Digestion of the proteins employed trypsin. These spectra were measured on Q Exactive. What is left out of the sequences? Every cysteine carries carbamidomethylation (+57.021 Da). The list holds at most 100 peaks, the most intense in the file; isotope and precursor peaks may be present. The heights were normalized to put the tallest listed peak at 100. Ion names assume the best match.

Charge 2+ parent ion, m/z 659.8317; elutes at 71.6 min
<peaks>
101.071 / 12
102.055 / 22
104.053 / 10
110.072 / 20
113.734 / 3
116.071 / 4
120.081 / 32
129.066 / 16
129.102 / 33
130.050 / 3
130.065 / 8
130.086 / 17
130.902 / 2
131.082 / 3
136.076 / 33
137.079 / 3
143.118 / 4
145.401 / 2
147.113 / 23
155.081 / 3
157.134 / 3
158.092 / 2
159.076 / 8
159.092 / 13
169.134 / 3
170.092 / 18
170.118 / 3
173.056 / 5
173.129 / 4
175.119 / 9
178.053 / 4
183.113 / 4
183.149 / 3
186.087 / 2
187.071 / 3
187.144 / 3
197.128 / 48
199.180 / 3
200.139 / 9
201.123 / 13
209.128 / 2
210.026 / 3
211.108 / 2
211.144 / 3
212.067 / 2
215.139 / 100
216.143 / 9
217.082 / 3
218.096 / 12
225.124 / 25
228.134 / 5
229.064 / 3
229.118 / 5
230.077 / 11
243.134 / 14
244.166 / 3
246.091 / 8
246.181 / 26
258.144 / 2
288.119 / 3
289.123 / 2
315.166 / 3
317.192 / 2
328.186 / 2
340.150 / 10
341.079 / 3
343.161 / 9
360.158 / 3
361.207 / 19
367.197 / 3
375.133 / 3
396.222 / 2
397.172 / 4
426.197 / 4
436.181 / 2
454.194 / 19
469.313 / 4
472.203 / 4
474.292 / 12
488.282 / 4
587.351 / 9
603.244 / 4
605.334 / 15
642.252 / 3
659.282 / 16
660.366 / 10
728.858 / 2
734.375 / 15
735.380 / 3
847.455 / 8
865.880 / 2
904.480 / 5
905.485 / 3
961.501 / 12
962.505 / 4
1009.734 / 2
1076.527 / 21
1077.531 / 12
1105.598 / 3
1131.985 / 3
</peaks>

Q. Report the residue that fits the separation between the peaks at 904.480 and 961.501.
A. Observed difference: 57.021. Matching residue: glycine (G). Residue mass: 57.021.

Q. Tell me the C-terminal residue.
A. K (lysine).

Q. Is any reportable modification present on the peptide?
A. No, none.

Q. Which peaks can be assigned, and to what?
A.
147.113 → y1 +K
246.181 → y2 +V
361.207 → y3 +D
474.292 → y4 +I
605.334 → y5 +M
734.375 → y6 +E
847.455 → y7 +L
904.480 → y8 +G
961.501 → y9 +G
1076.527 → y10 +D
243.134 → b2 +EI
472.203 → b5 +DGG
129.102 → y1-H2O
130.086 → y1-NH3
225.124 → b2-H2O
340.150 → b3-H2O
397.172 → b4-H2O
454.194 → b5-H2O
102.055 → a1
215.139 → a2
173.056 → internal-DG
201.123 → internal-ID-CO
228.134 → internal-GGL
229.118 → internal-ID
230.077 → internal-DGG
328.186 → internal-IDV
343.161 → internal-IDGG
360.158 → internal-MID
104.053 → Imm-M
216.143 → a2 M+1
735.380 → y6 M+1
905.485 → y8 M+1
962.505 → y9 M+1
1077.531 → y10 M+1

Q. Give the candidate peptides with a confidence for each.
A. {"EIDGGLEMIDVK": 0.99}

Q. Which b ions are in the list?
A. b2 and b5.

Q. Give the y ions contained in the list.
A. y1, y2, y3, y4, y5, y6, y7, y8, y9 and y10.